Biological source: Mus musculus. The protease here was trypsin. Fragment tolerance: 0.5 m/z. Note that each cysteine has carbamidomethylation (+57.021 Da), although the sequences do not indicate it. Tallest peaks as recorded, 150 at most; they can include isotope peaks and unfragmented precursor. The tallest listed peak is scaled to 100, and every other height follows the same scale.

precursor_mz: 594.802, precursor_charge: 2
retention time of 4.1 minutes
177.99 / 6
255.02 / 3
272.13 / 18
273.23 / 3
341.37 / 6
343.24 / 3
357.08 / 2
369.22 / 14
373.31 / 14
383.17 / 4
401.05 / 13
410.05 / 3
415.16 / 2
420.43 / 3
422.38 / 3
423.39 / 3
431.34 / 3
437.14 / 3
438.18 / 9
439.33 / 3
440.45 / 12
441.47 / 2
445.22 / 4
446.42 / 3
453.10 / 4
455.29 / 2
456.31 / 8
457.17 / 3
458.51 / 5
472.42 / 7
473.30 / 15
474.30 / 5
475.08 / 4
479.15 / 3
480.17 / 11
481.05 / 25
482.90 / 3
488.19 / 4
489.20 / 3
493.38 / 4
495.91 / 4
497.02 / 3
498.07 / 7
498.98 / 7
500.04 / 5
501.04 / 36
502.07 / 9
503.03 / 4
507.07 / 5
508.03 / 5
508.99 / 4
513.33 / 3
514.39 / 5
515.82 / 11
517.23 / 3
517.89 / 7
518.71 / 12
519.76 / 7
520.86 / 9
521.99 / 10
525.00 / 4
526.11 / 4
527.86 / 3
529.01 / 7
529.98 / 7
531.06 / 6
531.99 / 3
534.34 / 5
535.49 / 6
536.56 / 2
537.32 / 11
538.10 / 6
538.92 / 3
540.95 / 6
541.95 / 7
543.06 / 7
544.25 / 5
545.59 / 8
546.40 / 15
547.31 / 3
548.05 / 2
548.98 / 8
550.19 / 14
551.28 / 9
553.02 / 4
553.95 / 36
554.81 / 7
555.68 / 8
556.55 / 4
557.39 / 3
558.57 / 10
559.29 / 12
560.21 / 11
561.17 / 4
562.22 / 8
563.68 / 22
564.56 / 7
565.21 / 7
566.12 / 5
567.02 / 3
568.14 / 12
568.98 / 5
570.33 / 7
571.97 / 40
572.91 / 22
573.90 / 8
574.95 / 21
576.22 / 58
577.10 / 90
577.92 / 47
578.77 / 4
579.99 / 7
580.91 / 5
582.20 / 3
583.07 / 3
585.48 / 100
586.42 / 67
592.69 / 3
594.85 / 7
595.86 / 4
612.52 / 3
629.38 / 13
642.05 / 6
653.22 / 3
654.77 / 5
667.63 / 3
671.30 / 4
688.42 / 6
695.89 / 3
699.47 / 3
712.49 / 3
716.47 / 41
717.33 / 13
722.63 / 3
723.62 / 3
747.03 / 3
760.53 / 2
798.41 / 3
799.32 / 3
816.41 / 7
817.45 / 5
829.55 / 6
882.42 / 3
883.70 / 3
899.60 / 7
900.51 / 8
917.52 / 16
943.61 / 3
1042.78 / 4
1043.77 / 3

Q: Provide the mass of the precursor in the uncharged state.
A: The m/z less the proton mass (1.00728), all multiplied by 2, is 1187.589 Da.

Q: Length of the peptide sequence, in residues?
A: The peptide has 11 residues.

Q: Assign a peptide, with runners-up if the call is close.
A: GTSNLSQQTPR
Confidence in the match: confident

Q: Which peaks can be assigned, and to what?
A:
m/z 272.13: y2
m/z 343.24: b4-NH3
m/z 373.31: y3
m/z 455.29: b5-H2O
m/z 456.31: b5-NH3
m/z 457.17: b5-NH3 13C
m/z 473.30: b5
m/z 474.30: b5 13C
m/z 515.82: y9 2+
m/z 585.48: p-H2O 2+
m/z 629.38: y5
m/z 688.42: b7
m/z 716.47: y6
m/z 717.33: y6 13C
m/z 798.41: b8-H2O
m/z 816.41: b8
m/z 829.55: y7
m/z 900.51: b9-NH3
m/z 917.52: b9
m/z 943.61: y8

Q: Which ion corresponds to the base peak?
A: m/z: 585.48 | Ion: p-H2O 2+ | Description: the whole peptide after loss of water